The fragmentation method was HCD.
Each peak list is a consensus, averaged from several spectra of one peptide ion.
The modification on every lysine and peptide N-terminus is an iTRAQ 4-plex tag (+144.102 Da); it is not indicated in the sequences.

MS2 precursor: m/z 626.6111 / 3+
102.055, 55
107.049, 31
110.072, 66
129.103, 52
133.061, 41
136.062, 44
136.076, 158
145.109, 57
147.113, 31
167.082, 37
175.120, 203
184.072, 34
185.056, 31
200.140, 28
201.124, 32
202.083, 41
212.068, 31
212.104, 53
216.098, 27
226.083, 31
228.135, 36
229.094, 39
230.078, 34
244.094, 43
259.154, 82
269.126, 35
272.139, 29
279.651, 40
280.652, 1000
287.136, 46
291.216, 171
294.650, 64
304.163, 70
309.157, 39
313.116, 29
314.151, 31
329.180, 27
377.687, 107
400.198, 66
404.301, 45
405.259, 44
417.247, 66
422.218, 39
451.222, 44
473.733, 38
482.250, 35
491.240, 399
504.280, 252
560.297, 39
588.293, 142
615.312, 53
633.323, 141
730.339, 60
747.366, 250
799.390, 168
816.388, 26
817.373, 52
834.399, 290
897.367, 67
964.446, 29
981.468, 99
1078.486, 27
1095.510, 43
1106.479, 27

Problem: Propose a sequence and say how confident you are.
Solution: NYS[Phospho]PPNFSNESIER (99%)

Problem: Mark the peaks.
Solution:
- 491.240: y8 2+
- 834.399: y7
- 504.280: y4
- 747.366: y6
- 175.120: y1
- 799.390: b6-H3PO4
- 136.076: immonium Y
- 588.293: b4-H3PO4
- 633.323: y5
- 981.468: y8
- 259.154: b1
- 304.163: y2
- 897.367: b6
- 417.247: y3
- 730.339: y6-NH3
- 145.109: cleaved tag
- 102.055: immonium E
- 212.104: int PN
- 615.312: y5-H2O
- 817.373: y7-NH3
- 287.136: y2-NH3
- 1095.510: y9
- 244.094: int NE
- 202.083: int SN
- 422.218: b2
- 309.157: int PPN
- 184.072: int SN-H2O
- 201.124: int SI
- 226.083: int NE-H2O
- 964.446: y8-NH3
- 1078.486: y9-NH3
- 216.098: int NE-CO
- 816.388: y7-H2O